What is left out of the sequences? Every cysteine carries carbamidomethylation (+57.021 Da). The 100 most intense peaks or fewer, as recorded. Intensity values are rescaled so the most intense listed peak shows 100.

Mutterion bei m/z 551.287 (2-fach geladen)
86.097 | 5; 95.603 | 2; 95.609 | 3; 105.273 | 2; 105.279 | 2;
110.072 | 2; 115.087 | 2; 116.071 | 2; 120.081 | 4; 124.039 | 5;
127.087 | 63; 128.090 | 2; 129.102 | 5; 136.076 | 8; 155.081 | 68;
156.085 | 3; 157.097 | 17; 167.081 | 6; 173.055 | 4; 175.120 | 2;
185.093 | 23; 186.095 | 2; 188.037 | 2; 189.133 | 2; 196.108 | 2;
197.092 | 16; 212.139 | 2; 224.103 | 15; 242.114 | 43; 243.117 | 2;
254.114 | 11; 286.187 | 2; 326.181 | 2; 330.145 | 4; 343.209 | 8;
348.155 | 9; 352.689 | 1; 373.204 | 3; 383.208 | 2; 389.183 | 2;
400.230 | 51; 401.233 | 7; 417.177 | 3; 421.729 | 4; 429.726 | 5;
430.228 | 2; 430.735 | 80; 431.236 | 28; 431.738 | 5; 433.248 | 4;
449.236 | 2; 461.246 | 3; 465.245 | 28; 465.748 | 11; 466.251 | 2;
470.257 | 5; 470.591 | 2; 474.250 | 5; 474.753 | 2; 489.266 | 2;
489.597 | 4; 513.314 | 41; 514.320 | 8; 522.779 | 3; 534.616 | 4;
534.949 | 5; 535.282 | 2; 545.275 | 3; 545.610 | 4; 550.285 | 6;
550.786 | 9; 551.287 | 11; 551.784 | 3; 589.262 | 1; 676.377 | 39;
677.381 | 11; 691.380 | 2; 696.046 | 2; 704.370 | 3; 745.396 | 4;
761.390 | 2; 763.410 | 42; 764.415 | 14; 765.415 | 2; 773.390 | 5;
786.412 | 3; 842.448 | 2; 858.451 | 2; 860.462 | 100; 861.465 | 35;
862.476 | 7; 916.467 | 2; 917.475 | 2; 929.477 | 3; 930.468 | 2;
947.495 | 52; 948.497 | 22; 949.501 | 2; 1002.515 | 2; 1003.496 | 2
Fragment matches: 189.133 (y1 +R[Methyl]), 286.187 (y2 +P), 343.209 (y3 +G), 400.230 (y4 +G), 513.314 (y5 +L), 676.377 (y6 +Y), 763.410 (y7 +S), 860.462 (y8 +P), 430.735 (y8²⁺), 947.495 (y9 +S), 474.250 (y9²⁺), 522.779 (y10²⁺ +P), 155.081 (b2 +GP), 242.114 (b3 +S), 589.262 (b6 +PSY), 326.181 (y3-NH3), 745.396 (y7-H2O), 373.204 (y7-H2O²⁺), 842.448 (y8-H2O), 421.729 (y8-H2O²⁺), 929.477 (y9-H2O), 930.468 (y9-NH3), 465.245 (y9-H2O²⁺), 224.103 (b3-H2O), 127.087 (a2), 551.287 (precursor²⁺), 157.097 (internal-PS-CO), 167.081 (internal-PS-H2O), 185.093 (internal-PS), 330.145 (internal-PSY-H2O), 348.155 (internal-PSY), 86.097 (immonium L/I), 136.076 (immonium Y), 128.090 (a2 iso1), 156.085 (b2 iso1), 186.095 (internal-PS iso1), 243.117 (b3 iso1), 401.233 (y4 iso1), 431.236 (y8²⁺ iso1), 431.738 (y8²⁺ iso2), 465.748 (y9-H2O²⁺ iso1), 466.251 (y9-H2O²⁺ iso2), 474.753 (y9²⁺ iso1), 514.320 (y5 iso1), 551.784 (precursor²⁺ iso1), 677.381 (y6 iso1), 764.415 (y7 iso1), 765.415 (y7 iso2), 861.465 (y8 iso1), 862.476 (y8 iso2), 948.497 (y9 iso1), 949.501 (y9 iso2)
Assignment: GPSPSYLGGPR[Methyl]
Confidence: very strong, 99%
Mods: methylation on R11
Molecular formula: C49H76N14O15
Calculated mass: 1100.5615 Da
Intensity explained: 85%
Backbone bonds with an ion: 10 of 10
Protein match: Death-inducer obliterator 1 (DIDO1, Q9BTC0)
Location: 1825-1835
Taxon: Homo sapiens
Observed mass: 1100.559 Da
Order taken from the database: none

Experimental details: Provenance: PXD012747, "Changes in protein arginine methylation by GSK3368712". Origin (species): Homo sapiens. The study asks how inhibiting Type I protein arginine methyltransferases with GSK3368712 changes arginine methylation in cancer cell lines. Cells were treated with DMSO, GSK3368712, the PRMT5 inhibitor GSK3203591 or both for 4 days. Methylated peptides were enriched with antibodies against monomethyl, asymmetric dimethyl and symmetric dimethyl arginine. Enzyme: trypsin. Fragmentation method: HCD.